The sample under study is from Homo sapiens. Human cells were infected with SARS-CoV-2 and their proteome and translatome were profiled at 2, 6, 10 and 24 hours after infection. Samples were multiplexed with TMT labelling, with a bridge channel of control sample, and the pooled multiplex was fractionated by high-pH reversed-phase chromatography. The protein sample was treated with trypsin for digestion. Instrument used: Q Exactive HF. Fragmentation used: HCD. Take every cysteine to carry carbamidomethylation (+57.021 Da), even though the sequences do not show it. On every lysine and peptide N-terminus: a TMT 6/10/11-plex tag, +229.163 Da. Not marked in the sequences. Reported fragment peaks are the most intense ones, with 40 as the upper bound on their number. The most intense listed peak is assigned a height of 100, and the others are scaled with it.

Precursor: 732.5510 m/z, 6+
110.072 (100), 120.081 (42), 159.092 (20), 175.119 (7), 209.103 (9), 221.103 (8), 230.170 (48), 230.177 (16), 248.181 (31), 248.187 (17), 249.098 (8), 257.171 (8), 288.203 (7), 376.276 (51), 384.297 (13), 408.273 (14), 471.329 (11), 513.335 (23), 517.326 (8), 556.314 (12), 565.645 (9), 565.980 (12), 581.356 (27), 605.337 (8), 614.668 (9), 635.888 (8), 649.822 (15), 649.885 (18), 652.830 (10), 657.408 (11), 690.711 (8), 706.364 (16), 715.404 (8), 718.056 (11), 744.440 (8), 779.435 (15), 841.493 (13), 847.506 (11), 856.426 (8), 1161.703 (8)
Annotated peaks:
  376.276 y1+
  513.335 y2+
  257.171 y2++
  408.273 b3++
  517.326 b5++
  1161.703 b6+
  581.356 b6++
  649.885 b7++
  715.404 b8++
  779.435 b9++
  565.645 b10+++
  614.668 b11+++
  209.103 int(HA)
  110.072 imm. H
  120.081 imm. F
  230.170 whole tag
  565.980 b10+++ iso1
Top hit: KIDAFQHMQHFVQTMQQQAQHAIATEDQQHK
P(correct): 90%
Modified residues: only the fixed ones; Theoretical neutral mass: 4389.2468 Da; Explained intensity: 60%; Bonds covered: 10 of 30; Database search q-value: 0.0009; Species: Homo sapiens; Measured neutral mass: 4389.262 Da; Order not shown by the fragments: K1-D3, A4-F5, V12-Q29